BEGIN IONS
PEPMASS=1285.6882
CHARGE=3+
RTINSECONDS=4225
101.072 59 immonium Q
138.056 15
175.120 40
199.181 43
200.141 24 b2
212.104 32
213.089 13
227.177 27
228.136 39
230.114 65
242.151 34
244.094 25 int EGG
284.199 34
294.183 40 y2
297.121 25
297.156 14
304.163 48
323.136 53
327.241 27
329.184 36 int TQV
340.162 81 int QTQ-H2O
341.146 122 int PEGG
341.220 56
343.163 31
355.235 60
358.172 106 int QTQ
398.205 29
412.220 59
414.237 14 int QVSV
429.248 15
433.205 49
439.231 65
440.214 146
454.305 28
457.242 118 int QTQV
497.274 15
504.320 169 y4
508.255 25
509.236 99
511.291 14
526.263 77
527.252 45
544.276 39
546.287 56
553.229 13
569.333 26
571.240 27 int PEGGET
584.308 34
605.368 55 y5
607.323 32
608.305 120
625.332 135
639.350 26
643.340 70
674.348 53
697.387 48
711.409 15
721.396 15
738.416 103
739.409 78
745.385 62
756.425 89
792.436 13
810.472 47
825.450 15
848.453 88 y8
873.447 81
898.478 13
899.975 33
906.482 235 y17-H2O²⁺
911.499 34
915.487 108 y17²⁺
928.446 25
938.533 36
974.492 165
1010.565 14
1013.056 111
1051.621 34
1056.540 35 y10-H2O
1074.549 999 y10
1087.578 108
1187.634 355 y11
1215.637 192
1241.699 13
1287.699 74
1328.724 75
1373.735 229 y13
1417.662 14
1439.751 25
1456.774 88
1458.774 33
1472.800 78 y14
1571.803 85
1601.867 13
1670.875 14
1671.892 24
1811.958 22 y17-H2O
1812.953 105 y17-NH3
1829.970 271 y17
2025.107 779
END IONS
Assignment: KAALKTASDFITKM[Oxidation]DYPKQTQVSVLPEGGETPLFK
Probability: 90%
Modified residues: oxidation on M14
Calculated mass: 3854.0176 Da
Share of listed intensity explained: 43%
Protein match: Gelsolin (GSN, P06396)
Taxon: Homo sapiens
Precursor neutral mass: 3854.043 Da
Stretches of unproven order: K1-A2, A3-K18, Q19-Q21, S23-V24, P26-E27, G28-E30, P32-L33, F34-K35

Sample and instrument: The sample originates from Homo sapiens. The sample: material: bladder tissue; method: LC-MS/MS, Q Exactive HF. Enzyme used for proteolysis: trypsin. These are HCD spectra.